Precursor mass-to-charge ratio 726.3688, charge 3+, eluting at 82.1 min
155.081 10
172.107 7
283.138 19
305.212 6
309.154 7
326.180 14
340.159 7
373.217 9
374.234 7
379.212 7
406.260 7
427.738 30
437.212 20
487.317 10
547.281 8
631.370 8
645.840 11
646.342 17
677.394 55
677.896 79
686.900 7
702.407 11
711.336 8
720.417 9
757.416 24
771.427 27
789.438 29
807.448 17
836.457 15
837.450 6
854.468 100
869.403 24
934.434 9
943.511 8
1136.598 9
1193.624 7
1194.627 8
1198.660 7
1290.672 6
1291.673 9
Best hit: (+304.21)-S(+79.97)IGSASPGPGQPPLSSPTR, probability 80%; else (+304.21)-SIGSAS(+79.97)PGPGQPPLSSPTR, probability 10%
Interpreted peaks, taking the likeliest candidate: 373.217 y3+ | 547.281 y5+ | 757.416 y7+ | 379.212 y7++ | 854.468 y8+ | 427.738 y8++ | 1136.598 y11+ | 1193.624 y12+ | 1290.672 y13+ | 645.840 y13++ | 836.457 y8-H2O+ | 487.317 b2-H3PO4+ | 631.370 b4-H3PO4+ | 711.336 b4-H2O+ | 702.407 b5-H3PO4+ | 789.438 b6-H3PO4+ | 869.403 b6-H2O+ | 943.511 b8-H3PO4+ | 155.081 int(PG) | 283.138 int(PGQ) | 309.154 int(PGPG) | 340.159 int(GPGQ) | 437.212 int(PGPGQ) | 305.212 intact tag | 646.342 y13++ iso1 | 1194.627 y12+ iso1 | 1291.673 y13+ iso1

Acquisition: The sample: fraction: 6. The digestion used trypsin. MS2 fragmentation method: HCD.